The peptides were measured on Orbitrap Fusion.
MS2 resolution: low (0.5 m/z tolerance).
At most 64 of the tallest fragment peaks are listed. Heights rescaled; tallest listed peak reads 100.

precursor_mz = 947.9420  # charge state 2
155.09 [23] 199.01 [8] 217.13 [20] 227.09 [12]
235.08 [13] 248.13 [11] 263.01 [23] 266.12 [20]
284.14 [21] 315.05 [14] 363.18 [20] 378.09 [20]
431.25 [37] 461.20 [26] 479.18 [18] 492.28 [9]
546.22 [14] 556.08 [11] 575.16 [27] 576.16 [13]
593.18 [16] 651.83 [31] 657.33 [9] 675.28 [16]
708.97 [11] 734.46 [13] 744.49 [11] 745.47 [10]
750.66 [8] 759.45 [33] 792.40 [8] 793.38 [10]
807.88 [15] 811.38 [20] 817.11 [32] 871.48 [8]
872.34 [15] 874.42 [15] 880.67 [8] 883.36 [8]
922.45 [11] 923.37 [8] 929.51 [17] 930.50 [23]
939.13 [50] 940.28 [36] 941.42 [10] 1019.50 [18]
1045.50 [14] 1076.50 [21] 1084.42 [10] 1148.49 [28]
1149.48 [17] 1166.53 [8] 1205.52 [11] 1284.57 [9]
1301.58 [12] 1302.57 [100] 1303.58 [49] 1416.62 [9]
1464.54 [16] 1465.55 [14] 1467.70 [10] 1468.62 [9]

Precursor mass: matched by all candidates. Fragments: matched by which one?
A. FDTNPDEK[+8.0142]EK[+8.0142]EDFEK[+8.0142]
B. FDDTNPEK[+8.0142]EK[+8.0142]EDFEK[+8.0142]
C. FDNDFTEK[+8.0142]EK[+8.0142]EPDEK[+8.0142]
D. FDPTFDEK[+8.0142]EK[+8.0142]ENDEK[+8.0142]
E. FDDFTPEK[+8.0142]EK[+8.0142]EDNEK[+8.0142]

B
b and y ion matches: 16 for A, 22 for B, 7 for C, 6 for D and 7 for E.

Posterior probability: 0.99
Peak identities: y1 = 155.09, y2 = 284.14, y3 = 431.25, y4 = 546.22, y5 = 675.28, y6 = 811.38, y8 = 1076.50, y9 = 1205.52, y10 = 1302.57, y10++ = 651.83, y11 = 1416.62, y11++ = 708.97, y12++ = 759.45, y13++ = 817.11, y14++ = 874.42, b2 = 263.01, b3 = 378.09, b4 = 479.18, b5 = 593.18, b9 = 1084.42, b12 = 1464.54, y2-H2O = 266.12, y5-H2O = 657.33, y6-H2O = 793.38, y7-H2O = 922.45, b4-H2O = 461.20, b5-H2O = 575.16, a2 = 235.08, precursor-H2O++ = 939.13, y10 13C = 1303.58, b12 13C = 1465.55